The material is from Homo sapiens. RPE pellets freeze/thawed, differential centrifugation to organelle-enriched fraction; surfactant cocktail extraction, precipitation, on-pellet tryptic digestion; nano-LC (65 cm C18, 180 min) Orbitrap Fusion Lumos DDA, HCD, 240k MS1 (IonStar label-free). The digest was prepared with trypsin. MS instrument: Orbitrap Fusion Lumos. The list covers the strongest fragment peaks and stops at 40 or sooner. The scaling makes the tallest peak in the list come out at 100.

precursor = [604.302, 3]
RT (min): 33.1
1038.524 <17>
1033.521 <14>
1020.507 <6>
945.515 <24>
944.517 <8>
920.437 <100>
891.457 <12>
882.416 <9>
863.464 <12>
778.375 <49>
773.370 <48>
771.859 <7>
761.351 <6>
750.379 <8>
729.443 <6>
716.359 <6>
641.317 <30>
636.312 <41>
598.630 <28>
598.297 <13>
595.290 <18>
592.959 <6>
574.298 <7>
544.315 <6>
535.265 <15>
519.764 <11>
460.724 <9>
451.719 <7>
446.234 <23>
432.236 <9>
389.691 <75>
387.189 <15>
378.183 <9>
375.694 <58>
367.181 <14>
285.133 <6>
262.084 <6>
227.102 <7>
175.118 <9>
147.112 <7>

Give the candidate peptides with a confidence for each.
* RLPC(cam)NHIFHTSC(cam)LR (0.99)

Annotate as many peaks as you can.
y1 175.118
y4 535.265
y5 636.312
y6 773.370
y6²⁺ 387.189
y7 920.437
y7²⁺ 460.724
y8 1033.521
b5 641.317
b6 778.375
b6²⁺ 389.691
b7 891.457
b7²⁺ 446.234
b8 1038.524
b8²⁺ 519.764
y6-H2O²⁺ 378.183
y7-H2O²⁺ 451.719
b6-NH3 761.351
b8-H2O 1020.507
a6 750.379
a7 863.464
parent-H2O³⁺ 598.297
parent-NH3³⁺ 598.630
int. FH 285.133

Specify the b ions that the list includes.
b5, b6, b7 and b8.

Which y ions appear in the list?
y1, y4, y5, y6, y7 and y8.

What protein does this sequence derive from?
E3 ubiquitin-protein ligase synoviolin (SYVN1, Q86TM6), residues 304 to 317.

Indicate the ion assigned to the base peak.
Ion y7 is the peak at m/z 920.437: the last 7 residues (FHTSCLR), charge 1+.